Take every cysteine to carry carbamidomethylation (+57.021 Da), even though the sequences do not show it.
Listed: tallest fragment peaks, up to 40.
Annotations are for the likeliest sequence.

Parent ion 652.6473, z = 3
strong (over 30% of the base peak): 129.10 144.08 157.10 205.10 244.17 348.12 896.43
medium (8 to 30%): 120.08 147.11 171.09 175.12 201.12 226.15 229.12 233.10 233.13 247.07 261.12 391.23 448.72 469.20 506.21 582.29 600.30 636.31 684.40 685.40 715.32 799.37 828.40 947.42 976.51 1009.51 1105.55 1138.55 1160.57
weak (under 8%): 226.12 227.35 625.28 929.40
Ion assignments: a2 = 205.10 | y7 = 896.43 | y2 = 244.17 | b3 = 348.12 | y1-18 = 129.10 | int. DI-28 = 201.12 | b2 = 233.10 | b9 = 947.42 | y6 = 799.37 | y8 = 1009.51 | y5 = 636.31 | int. PYMN = 506.21 | int. PY = 261.12 | y9 = 1138.55 | imm. F = 120.08 | int. PY-28 = 233.13 | y3 = 391.23 | y1 = 147.11 | y7^2 = 448.72 | int. DI = 229.12 | y2-18 = 226.15 | int. MD = 247.07 | b9-18 = 929.40
Possible sequences:
1. TMDIGGDKELPYMNFPK [confident]
Modifications: none | Theoretical neutral mass: 1954.9169 Da | Share of listed intensity explained: 61% | Organism: Escherichia coli | Neutral mass: 1954.920 Da

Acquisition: Sample source (organism): Escherichia coli. Experimental condition: strain: JW0336 (Keio collection, lacI deletion); material: affinity-purified Pdu microcompartments; treatment: L-arabinose induction; dose: 0.4% L-arabinose; time: 1 h induction; medium: M9 minimal medium with 0.2% glucose; extract: SDS-PAGE gel band tryptic digest; method: nanoLC C18, solariX XR FT-ICR, HCD MS/MS. The peptides result from digestion with trypsin. Precursor fragmentation: HCD.